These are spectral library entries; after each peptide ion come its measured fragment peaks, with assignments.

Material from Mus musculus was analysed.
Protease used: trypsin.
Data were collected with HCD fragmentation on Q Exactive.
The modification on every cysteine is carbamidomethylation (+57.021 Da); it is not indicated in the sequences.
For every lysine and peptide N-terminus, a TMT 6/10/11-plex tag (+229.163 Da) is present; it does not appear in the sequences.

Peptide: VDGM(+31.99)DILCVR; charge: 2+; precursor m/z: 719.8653
102.055 5
110.072 43
112.087 8 imm R-NH3
113.071 4
115.087 5
116.071 9
120.081 4
122.072 2
133.043 11 imm C(cam)
136.076 10
142.098 5
157.109 2 y1-H2O
158.093 20 y1-NH3
174.153 2
175.119 71 y1
176.160 6
186.153 6
188.160 11
195.088 2
201.124 4
230.170 100 intact tag
232.112 13 internal CV-CO
247.197 4
257.161 10 y2-NH3
260.106 8 internal CV
262.151 7
274.187 6 y2
288.203 28
301.244 21 a1
329.239 18 b1
336.085 6 internal DGM(+31.99)
343.209 4
343.254 5
359.212 4
376.275 10
387.206 2 internal ILC
417.192 9 y3-NH3
444.266 40 b2
451.114 4 internal DGM(+31.99)D
501.287 7 b3
530.278 16 y4-NH3
547.302 7 y4
569.375 5
625.804 2
634.364 15
643.360 4 y5-NH3
660.387 45 y5
664.316 6 b4
699.354 9
707.360 4
715.447 5
779.345 59 b5
878.506 6
889.427 2
892.429 26 b6
987.520 7
995.463 26 y8
1005.509 12 b7
1074.532 5
1110.490 9 y9
1264.573 5
1280.597 6
1281.596 15
1284.600 10
P(correct): 0.90

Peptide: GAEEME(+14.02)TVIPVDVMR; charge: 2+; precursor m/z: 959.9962
110.072 8
116.071 10
120.081 9
136.076 5
158.092 9 y1-NH3
169.133 8
175.119 49 y1
177.102 21
186.153 7
188.160 11
203.121 6 internal VM-CO
227.103 4
230.170 100 intact tag
231.117 4 internal VM
246.156 5
259.197 6 a1
287.192 21 b1
289.133 9 y2-NH3
301.244 18
306.145 9
306.160 6 y2
312.155 27 internal PVD
329.239 41
330.236 13 a2
334.140 9
358.229 17 b2
376.276 16
383.229 6
405.228 66 y3
411.224 11 internal PVDV
433.298 10
442.323 31
459.277 14 a3
487.231 5
487.272 28 b3
503.228 4 y4-NH3
520.256 5 y4
576.355 6
578.398 5
588.320 12 a4
605.387 7
606.387 7
616.314 40 b4
699.350 6 y6-NH3
716.375 24 y6
719.361 7 a5
747.354 21 b5
829.461 7 y7
870.492 8
871.496 16
890.415 18 b6
928.528 8 y8
928.995 4
947.436 9
951.490 4 prec-NH3++
963.465 5 a7
973.449 15 b7-H2O
991.460 26 b7
1029.577 5 y9
1072.518 13 b8-H2O
1090.530 16 b8
1203.613 10 b9
1303.679 7 y11
1762.856 5
P(correct): 0.90

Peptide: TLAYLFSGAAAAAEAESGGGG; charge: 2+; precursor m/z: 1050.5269
102.055 7 imm E
115.051 14 y2-H2O
115.087 8 internal AA-CO
120.081 55 imm F
133.061 19 y2
143.082 20 internal AA
145.061 14 internal SG
155.082 9
169.097 7
171.076 8
173.092 9 internal AE-CO
181.061 5
183.077 14 internal AE-H2O
184.072 6 internal SGG-H2O
190.082 22 y3
199.071 8
201.087 37 internal AE
202.082 17 internal SGG
214.119 7 internal AAA
216.098 8 internal SGA
217.097 7
230.170 9 intact tag
247.104 6 y4
256.093 6
259.104 14 internal SGGG
269.125 6
272.124 19 internal AAE
274.118 15
287.135 8 internal SGAA
288.120 6 internal AES
312.118 6
313.114 10
316.125 11 y5-H2O
331.218 20 b1
334.136 21 y5
340.162 7
343.162 8 internal AAAE
358.172 8
370.136 8
396.247 20
411.199 6
416.308 6 a2
444.302 27 b2
469.782 51
504.292 22
505.241 6
513.297 11
515.340 51 b3
532.803 98
541.808 14
568.323 8
577.327 58
603.838 7
612.845 22
648.364 8
650.407 8 a4
678.402 71 b4
791.487 100 b5
938.555 31 b6
1007.580 7 b7-H2O
1025.587 6 b7
1082.611 6 b8
1153.645 8 b9
1224.684 6 b10
P(correct): 0.99